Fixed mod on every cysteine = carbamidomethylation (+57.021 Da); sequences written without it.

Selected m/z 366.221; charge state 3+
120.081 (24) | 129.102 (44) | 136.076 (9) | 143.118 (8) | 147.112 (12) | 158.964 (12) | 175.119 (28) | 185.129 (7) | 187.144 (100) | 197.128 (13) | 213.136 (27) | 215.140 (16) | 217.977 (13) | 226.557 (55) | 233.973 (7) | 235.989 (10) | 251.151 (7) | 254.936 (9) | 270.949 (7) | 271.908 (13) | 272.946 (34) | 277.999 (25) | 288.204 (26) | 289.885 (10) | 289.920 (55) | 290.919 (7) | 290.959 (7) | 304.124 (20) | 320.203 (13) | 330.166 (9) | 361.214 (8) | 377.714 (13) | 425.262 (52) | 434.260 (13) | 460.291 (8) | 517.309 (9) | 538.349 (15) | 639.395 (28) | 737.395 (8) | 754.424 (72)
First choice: KTLDTLHLR (confidence 99%)
Modified residues: none
Chemical formula: C48H85N15O14
Measured neutral mass: 1095.641 Da
Stretches of unproven order: K1-T2
Fragment annotation:
mz,ion
754.424,y_6
425.262,y_3
639.395,y_5
175.119,y_1
213.136,y_3++
288.204,y_2
538.349,y_4
377.714,y_6++
320.203,y_5++
434.260,y_7++
330.166,TLD internal
737.395,y_6-NH3

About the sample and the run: Sample origin: Fomitopsis pinicola. The protease used was trypsin. MS used: Orbitrap Exploris 480.